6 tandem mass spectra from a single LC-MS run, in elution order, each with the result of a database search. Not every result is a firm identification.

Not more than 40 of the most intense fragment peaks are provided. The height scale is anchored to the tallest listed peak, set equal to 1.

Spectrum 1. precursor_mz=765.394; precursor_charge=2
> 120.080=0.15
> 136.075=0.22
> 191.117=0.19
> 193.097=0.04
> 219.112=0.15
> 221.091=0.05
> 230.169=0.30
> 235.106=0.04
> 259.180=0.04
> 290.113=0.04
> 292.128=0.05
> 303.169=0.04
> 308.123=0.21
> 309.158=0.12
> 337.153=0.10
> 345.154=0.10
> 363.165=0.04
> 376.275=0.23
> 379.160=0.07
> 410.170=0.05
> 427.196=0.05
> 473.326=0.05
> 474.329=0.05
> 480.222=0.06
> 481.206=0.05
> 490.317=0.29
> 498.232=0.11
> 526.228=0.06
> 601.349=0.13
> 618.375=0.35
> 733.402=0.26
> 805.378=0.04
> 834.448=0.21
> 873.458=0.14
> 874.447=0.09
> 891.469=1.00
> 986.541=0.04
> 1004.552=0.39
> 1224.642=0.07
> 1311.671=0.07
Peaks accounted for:
* 891.47 = y(6)
* 1004.55 = y(7)
* 618.38 = y(3)
* 230.17 = cleaved tag
* 490.32 = y(2)
* 733.40 = y(4)
* 376.28 = y(1)
* 136.08 = Imm-Y
* 834.45 = y(5)
* 308.12 = SGY internal
* 191.12 = a(2)
* 219.11 = b(2)
* 120.08 = Imm-F
* 873.46 = y(6)-H2O
* 601.35 = y(3)-NH3
* 498.23 = a(5)
* 345.15 = b(4)-H2O
* 874.45 = y(6)-NH3
* 1224.64 = y(9)
* 1311.67 = y(10)
* 526.23 = b(5)
* 292.13 = FSG internal
* 221.09 = GY internal
* 363.17 = b(4)
* 235.11 = FS internal
* 986.54 = y(7)-H2O
* 290.11 = SGY-H2O internal
* 193.10 = GY-CO internal
Candidate: AFSGYLGTDQNK[TMT6plex]
Posterior probability: 99%

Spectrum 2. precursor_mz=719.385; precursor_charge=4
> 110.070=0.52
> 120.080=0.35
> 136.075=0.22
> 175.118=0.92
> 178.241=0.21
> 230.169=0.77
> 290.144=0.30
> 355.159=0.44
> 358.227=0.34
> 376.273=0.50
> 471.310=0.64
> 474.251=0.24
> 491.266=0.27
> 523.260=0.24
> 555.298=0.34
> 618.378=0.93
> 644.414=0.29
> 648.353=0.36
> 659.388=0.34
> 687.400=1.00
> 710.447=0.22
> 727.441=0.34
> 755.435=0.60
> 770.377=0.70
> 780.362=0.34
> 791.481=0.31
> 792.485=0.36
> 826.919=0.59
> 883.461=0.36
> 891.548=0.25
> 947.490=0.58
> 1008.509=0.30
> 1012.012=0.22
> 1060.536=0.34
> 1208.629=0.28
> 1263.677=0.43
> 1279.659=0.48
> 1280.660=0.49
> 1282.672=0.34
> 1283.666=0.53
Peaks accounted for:
* 618.38 = b(3)
* 175.12 = y(1)
* 230.17 = cleaved tag
* 770.38 = y(12) 2+
* 471.31 = b(2)
* 755.44 = b(4)
* 826.92 = y(13) 2+
* 947.49 = y(15) 2+
* 110.07 = Imm-H
* 355.16 = PEQ internal
* 883.46 = y(14) 2+
* 120.08 = Imm-F
* 780.36 = y(7)
* 727.44 = a(4)
* 1060.54 = y(17) 2+
* 555.30 = b(7) 2+
* 358.23 = b(1)
* 491.27 = b(6) 2+
* 523.26 = y(4)
* 136.08 = Imm-Y
* 1012.01 = y(16) 2+
Candidate: [TMT6plex]-QLFHPEQLITGK[TMT6plex]EDAAN[Deamidated]NYAR
Posterior probability: 95%

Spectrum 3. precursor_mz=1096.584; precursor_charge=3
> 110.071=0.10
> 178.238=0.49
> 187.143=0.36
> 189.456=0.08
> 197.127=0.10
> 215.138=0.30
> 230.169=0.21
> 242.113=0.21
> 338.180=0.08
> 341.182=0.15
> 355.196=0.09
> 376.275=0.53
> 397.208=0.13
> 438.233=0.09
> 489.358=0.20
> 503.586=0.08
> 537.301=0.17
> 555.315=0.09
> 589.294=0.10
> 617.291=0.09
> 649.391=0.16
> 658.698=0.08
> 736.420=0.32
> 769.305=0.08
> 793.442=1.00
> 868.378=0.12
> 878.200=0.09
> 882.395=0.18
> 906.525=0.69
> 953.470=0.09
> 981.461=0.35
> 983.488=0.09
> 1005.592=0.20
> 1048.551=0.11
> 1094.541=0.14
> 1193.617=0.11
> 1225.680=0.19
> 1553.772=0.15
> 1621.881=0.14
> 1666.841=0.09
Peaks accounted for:
* 793.44 = y(5)
* 906.53 = y(6)
* 376.28 = y(1)
* 187.14 = a(2)
* 736.42 = y(4)
* 215.14 = b(2)
* 230.17 = cleaved tag
* 1005.59 = y(7)
* 489.36 = y(2)
* 1225.68 = y(9)
* 649.39 = y(3)
* 1553.77 = b(16)
* 1621.88 = y(13)
* 397.21 = PVAE internal
* 110.07 = Imm-H
* 197.13 = b(2)-H2O
* 617.29 = PVAEGY internal
* 555.32 = b(6)-H2O
* 355.20 = b(4)-H2O
* 1666.84 = b(17)
* 338.18 = VTH internal
Candidate: TLTGTVIDSGDGVTHVIPVAEGYVIGSC[Carbamidomethyl]IK[TMT6plex]
Posterior probability: 90%

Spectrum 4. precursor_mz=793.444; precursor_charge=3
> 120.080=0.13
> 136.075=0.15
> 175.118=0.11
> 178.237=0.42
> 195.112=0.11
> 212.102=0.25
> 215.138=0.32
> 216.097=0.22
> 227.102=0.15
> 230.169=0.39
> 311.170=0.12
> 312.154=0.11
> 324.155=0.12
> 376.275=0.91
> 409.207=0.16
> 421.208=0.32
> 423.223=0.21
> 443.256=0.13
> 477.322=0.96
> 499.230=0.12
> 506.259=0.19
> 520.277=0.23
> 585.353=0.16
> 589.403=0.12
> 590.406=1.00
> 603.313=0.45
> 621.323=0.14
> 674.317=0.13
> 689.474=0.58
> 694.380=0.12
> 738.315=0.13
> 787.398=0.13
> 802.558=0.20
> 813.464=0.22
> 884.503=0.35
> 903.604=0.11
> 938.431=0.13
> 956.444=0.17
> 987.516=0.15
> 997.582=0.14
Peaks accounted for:
* 590.41 = y(3)
* 477.32 = y(2)
* 376.28 = y(1)
* 689.47 = y(4)
* 230.17 = cleaved tag
* 215.14 = a(2)
* 421.21 = PPPE internal
* 212.10 = PN internal
* 520.28 = PPPEV internal
* 216.10 = SQ internal
* 423.22 = PPEV internal
* 802.56 = y(5)
* 956.44 = b(8)
* 227.10 = PE internal
* 621.32 = PPPEVT internal
* 938.43 = b(8)-H2O
* 499.23 = PNWT internal
* 324.16 = PPE internal
* 312.15 = b(3)-H2O
* 195.11 = PP internal
* 903.60 = y(6)
Candidate: EISQPNWTPPPEVTLVLTK[TMT6plex]
Posterior probability: 90%

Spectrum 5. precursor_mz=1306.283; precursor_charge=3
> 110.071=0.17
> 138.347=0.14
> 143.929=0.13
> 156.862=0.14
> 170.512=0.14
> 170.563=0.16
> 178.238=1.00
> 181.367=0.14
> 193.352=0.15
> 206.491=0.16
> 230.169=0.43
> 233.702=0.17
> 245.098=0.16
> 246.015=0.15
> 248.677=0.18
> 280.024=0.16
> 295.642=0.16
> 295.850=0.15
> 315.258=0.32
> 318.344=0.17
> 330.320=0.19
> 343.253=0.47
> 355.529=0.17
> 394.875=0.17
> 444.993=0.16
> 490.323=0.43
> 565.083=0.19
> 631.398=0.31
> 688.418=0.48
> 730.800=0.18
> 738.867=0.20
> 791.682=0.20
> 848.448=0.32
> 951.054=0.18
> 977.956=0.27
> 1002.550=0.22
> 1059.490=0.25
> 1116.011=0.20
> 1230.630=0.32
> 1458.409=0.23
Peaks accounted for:
* 688.42 = y(5)
* 343.25 = b(1)
* 230.17 = cleaved tag
* 490.32 = b(2)
* 1230.63 = y(10)
* 848.45 = y(6)
* 315.26 = a(1)
* 631.40 = y(4)
* 110.07 = Imm-H
Candidate: [TMT6plex]-LFPEGLDQTDMHGDSEYNIM[Oxidation]FGPDIC[Carbamidomethyl]GPGTK[TMT6plex] selected as M+1
Posterior probability: 35%
Also possible: [TMT6plex]-LFPEGLDQTDM[Oxidation]HGDSEYNIMFGPDIC[Carbamidomethyl]GPGTK[TMT6plex] selected as M+1 - 25%; other - 40%
Too few site-determining ions to place the modification firmly.

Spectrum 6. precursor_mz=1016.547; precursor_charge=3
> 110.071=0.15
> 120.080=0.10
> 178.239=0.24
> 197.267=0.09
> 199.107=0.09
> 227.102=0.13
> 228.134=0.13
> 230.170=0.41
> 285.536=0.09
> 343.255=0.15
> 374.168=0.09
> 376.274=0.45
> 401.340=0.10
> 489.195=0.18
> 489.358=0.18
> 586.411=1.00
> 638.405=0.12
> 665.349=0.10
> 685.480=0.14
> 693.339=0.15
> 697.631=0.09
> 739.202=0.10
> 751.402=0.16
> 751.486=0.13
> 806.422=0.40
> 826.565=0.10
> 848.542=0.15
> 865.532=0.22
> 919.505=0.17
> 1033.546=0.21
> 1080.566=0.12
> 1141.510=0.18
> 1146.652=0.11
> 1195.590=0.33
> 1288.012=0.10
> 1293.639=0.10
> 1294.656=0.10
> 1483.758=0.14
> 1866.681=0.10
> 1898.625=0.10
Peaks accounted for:
* 586.41 = y(3)
* 376.27 = y(1)
* 230.17 = cleaved tag
* 865.53 = b(6)
* 489.20 = PEFD internal
* 489.36 = y(2)
* 848.54 = y(5)
* 343.26 = b(1)
* 1483.76 = b(11)
* 685.48 = y(4)
* 751.49 = b(5)
* 638.41 = b(4)
* 120.08 = Imm-F
* 374.17 = PEF internal
Candidate: [TMT6plex]-LPPTLNLDC[Carbamidomethyl]TEPEFDLNYVPLK[TMT6plex] selected as M+1
Posterior probability: 90%

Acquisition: Source organism: Felis catus. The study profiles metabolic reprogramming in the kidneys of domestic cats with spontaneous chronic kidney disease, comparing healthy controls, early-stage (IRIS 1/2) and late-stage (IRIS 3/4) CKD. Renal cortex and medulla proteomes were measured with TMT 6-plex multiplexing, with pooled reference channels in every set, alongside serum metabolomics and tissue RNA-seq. Sample conditions: material: kidney cortex. enzyme=trypsin. Recorded on Orbitrap Fusion Lumos.